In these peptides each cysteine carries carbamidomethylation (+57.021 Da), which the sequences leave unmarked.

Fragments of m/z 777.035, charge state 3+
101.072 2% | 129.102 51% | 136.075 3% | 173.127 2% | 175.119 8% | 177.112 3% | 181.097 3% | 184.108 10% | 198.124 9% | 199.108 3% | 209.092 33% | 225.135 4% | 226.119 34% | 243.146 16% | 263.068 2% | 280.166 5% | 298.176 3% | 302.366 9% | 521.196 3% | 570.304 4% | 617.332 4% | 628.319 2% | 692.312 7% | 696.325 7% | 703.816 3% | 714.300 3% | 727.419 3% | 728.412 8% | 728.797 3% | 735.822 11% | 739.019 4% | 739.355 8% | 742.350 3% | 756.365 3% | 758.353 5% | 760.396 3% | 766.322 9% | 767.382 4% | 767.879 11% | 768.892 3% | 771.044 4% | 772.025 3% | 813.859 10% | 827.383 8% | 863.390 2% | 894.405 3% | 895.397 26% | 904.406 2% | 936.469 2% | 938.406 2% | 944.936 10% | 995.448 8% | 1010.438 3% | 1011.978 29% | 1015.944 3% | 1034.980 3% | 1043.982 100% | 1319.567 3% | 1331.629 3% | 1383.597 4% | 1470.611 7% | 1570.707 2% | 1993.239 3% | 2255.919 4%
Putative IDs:
* NKPTVYGVSPNYDKWEM[Oxidation]ER (very high)
Molecular formula: C103H153N27O33S
Matched intensity: 62%
Source protein: Tyrosine-protein kinase ABL1 (ABL1, P00519)
Protein positions: 221-239
Taxon: Homo sapiens
Precursor neutral mass: 2328.083 Da
Residues whose order the peaks leave open: P10-D13, W15-E18
Peak assignments:
m/z 136.075: Imm-Y
m/z 175.119: y1
m/z 181.097: internal PT-H2O
m/z 199.108: internal PT
m/z 225.135: b2-H2O
m/z 226.119: b2-NH3
m/z 243.146: b2
m/z 280.166: internal PTV-H2O
m/z 298.176: internal PTV
m/z 570.304: b11-H2O++
m/z 617.332: internal PTVYGV
m/z 692.312: y10++
m/z 696.325: y17+++
m/z 735.822: y11++
m/z 739.019: y18+++
m/z 739.355: y18+++ iso1
m/z 760.396: b7
m/z 766.322: y5
m/z 771.044: precursor-H2O+++
m/z 813.859: y13++
m/z 894.405: y6
m/z 895.397: y14++
m/z 944.936: y15++
m/z 995.448: y16++
m/z 1011.978: y17-CH4SO++
m/z 1034.980: y17-H2O++
m/z 1043.982: y17++
m/z 1383.597: y10
m/z 1470.611: y11

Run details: Source organism: Homo sapiens. Proteolytic enzyme: trypsin. The experiment used HCD for fragmentation.